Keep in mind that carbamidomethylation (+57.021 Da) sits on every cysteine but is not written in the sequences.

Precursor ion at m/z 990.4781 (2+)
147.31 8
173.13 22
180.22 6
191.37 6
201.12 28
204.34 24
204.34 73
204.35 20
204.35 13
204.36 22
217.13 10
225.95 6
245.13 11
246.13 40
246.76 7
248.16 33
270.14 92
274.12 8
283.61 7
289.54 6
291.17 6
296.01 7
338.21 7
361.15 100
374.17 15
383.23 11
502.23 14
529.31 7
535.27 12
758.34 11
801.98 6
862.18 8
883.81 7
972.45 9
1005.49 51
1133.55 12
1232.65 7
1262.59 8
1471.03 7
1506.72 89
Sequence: SLCIPFEQPMEITADTK (confidence 99%)
Molecular formula: C86H138N20O29S2; Theoretical neutral mass: 1978.9380 Da; Error: +1.8 ppm; Bonds covered: 8 of 16; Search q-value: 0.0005; Measured neutral mass: 1978.942 Da
Peaks accounted for: 248.16 [y2]; 535.27 [y5]; 1005.49 [y9]; 1133.55 [y10]; 1262.59 [y11]; 1506.72 [y13]; 201.12 [b2]; 361.15 [b3]; 173.13 [a2]; 217.13 [internal PF-CO]; 245.13 [internal PF]; 246.13 [internal LC-CO]; 274.12 [internal LC]; 374.17 [internal PFE]; 502.23 [internal PFEQ]

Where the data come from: Proteins were proteolysed with trypsin. Instrument | Q Exactive.